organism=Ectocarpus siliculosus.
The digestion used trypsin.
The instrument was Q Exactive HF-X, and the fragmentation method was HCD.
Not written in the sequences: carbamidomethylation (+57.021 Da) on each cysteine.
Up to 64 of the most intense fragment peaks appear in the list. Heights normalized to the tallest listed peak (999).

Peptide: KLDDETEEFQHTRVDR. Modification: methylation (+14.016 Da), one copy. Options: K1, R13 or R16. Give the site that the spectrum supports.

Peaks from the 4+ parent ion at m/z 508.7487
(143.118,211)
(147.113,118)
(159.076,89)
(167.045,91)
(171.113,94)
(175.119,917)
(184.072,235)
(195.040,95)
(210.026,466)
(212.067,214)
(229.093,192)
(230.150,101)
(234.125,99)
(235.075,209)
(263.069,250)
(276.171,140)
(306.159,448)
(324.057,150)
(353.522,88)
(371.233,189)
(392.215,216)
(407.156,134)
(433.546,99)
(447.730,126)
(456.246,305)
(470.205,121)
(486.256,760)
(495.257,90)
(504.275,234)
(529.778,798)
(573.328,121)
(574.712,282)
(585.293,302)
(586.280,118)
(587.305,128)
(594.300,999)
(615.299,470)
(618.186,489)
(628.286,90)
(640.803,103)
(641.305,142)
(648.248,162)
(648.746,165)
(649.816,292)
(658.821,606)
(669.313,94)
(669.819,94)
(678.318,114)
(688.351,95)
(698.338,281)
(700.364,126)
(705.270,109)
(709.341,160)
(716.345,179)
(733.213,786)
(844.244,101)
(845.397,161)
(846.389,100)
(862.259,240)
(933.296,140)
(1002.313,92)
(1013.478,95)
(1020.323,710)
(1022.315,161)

K[+14.0157]LDDETEEFQHTRVDR, with K1 as the site. Compatible with b4 at 486.256, y8++ at 529.778 and y9++ at 594.300: K1. Not compatible: R13. K1 accounts for y1 at 175.119, y8++ at 529.778 and y9++ at 594.300, which R16 cannot do.

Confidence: firm, 99%
Ion assignments:
594.30,y9++
175.12,y1
529.78,y8++
486.26,b4
658.82,y10++
615.30,b5
456.25,y7++
585.29,y9-H2O++
649.82,y10-H2O++
698.34,b6-H2O
392.22,y6++
371.23,b3
716.35,b6
845.40,b7
709.34,y11++
587.31,a5
447.73,y7-NH3++
688.35,a6
353.52,y8+++